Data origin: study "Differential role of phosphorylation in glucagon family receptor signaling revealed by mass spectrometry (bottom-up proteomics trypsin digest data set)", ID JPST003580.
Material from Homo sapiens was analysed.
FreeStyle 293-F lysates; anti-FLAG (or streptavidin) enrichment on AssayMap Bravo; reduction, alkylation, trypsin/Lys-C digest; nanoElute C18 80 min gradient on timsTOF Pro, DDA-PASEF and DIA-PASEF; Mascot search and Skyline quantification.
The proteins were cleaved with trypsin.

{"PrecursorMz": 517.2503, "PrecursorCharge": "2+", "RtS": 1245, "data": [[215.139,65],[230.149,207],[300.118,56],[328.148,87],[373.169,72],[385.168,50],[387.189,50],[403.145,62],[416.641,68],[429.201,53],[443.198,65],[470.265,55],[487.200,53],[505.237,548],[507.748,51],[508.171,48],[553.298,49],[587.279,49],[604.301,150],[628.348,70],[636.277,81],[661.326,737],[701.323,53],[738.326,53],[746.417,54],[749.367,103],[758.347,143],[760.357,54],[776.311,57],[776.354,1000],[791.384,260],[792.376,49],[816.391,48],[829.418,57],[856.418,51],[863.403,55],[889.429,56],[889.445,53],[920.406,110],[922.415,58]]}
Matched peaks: y4 at 505.237; y5 at 604.301; y6 at 661.326; y7 at 776.354; y8 at 889.445; b3 at 373.169; y5-17 at 587.279; y7-18 at 758.347; a2 at 230.149
What it could be:
  (+57.02)-SLDGVTNDR: 0.85
Chemical formula: C40H68N14O18 | Error: +2.4 ppm | Cleavages seen: 5 of 8 | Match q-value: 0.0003 | From protein: 7-dehydrocholesterol reductase (DHCR7, Q9UBM7) | Organism: Homo sapiens | Observed mass: 1032.486 Da | Residues whose order the peaks leave open: T6-R9